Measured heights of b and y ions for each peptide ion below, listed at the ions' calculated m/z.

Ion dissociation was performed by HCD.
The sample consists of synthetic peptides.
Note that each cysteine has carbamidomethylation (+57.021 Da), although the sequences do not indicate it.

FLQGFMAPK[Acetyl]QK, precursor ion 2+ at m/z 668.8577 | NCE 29
147.113	16	y1
261.160	17	b2
389.218	4	b3
445.277	6	y3
446.240	7	b4
538.781	4	y9++
542.330	100	y4
613.367	42	y5
744.407	35	y6
891.476	16	y7
948.497	48	y8
1076.556	14	y9

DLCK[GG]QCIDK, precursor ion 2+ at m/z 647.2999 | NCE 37
147.113	73	y1
229.118	20	b2
262.140	100	y2
375.224	25	y3
389.149	29	b3
535.254	71	y4
663.313	66	y5
905.451	41	y6
1065.482	45	y7

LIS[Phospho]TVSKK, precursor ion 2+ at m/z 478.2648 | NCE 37
147.113	57	y1
227.175	36	b2
275.208	46	y2
362.240	100	y3
394.174	6	b3
405.212	3	b7++
461.308	33	y4
562.356	35	y5
729.354	27	y6

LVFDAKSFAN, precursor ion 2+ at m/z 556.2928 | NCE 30
133.061	23	y1
204.098	7	y2
213.160	64	b2
351.166	2	y3
450.217	7	y8++
475.255	2	b4
566.293	10	y5
637.330	29	y6
674.387	2	b6
752.357	29	y7
899.426	100	y8
908.488	3	b8
998.494	7	y9

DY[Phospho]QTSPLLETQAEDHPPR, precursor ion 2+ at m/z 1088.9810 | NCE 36
175.119	12	y1
272.172	4	y2
359.064	28	b2
369.224	58	y3
487.122	24	b3
506.283	100	y4
588.170	5	b4
751.884	9	y13++
821.390	5	y7
949.449	12	y8
1050.496	14	y9
1179.539	28	y10
1292.623	18	y11
1502.760	31	y13
1589.792	5	y14